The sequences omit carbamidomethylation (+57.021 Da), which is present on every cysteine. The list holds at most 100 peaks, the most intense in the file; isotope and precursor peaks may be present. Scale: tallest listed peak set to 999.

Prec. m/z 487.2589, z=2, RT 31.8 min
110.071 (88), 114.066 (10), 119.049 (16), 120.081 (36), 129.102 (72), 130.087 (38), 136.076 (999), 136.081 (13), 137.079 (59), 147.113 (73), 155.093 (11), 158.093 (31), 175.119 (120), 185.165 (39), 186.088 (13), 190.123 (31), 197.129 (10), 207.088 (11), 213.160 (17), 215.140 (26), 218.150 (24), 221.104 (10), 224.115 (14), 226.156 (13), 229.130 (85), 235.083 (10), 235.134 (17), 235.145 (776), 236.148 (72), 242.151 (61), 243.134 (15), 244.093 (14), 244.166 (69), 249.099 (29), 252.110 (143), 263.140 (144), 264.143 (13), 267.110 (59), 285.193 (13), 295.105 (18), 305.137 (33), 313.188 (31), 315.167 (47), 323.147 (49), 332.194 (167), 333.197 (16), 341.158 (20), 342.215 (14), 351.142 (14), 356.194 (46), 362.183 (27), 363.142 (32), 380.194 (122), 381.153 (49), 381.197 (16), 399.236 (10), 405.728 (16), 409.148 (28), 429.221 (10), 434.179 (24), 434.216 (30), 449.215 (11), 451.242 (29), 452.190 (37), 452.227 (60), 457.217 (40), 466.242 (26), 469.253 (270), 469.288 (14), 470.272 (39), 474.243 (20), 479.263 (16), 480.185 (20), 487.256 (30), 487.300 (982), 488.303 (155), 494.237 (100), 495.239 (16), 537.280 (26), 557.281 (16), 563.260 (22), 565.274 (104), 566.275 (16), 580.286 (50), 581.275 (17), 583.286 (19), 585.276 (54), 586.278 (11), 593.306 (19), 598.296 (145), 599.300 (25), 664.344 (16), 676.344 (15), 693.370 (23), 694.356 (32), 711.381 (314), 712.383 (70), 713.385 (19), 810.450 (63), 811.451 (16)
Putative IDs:
1. YVLEHNAK, probability 99%
Modifications: none
Chemical formula: C44H68N12O13
Calculated monoisotopic mass: 972.5029 Da
Explained intensity: 66%
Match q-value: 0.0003
Source protein: Phosphoglycerate kinase (pgk, Q8RFN7)
Residues: 45-52
Precursor neutral mass: 972.503 Da
Stretches of unproven order: none
Fragment annotation:
110.07 immonium H
129.10 y1-H2O
130.09 y1-NH3
136.08 immonium Y
137.08 immonium Y M+1
147.11 y1
158.09 int. NA-CO
185.17 int. VL-CO
186.09 int. NA
213.16 int. VL
215.14 int. LE-CO
218.15 y2
224.12 int. HN-CO
235.15 a2
236.15 a2 M+1
243.13 int. LE
249.10 int. EH-H2O
252.11 int. HN
263.14 b2
264.14 b2 M+1
267.11 int. EH
315.17 y3-NH3
323.15 int. HNA
332.19 y3
333.20 y3 M+1
356.19 y6++
362.18 int. LEH-H2O
363.14 int. EHN-H2O
380.19 int. LEH
381.15 int. EHN
381.20 int. LEH M+1
405.73 y7++
451.24 y4-H2O
452.19 int. EHNA
452.23 y4-NH3
469.25 y4
479.26 int. VLEH
494.24 int. LEHN
495.24 int. LEHN M+1
580.29 y5-H2O
581.28 y5-NH3
598.30 y5
599.30 y5 M+1
693.37 y6-H2O
694.36 y6-NH3
711.38 y6
712.38 y6 M+1
713.39 y6 M+2
810.45 y7
811.45 y7 M+1

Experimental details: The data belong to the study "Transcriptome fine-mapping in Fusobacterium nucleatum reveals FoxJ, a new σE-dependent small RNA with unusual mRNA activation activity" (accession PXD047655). Sample from Fusobacterium nucleatum subsp. nucleatum ATCC 23726. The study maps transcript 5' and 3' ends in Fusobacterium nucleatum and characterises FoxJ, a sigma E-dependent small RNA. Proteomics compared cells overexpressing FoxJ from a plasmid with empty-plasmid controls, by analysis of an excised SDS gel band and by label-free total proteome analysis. The sample: strain: ATCC 23726; material: cells; genome: NZ_CP028109.1. Proteins were digested with trypsin. Instrument = Orbitrap Fusion; fragmentation = HCD.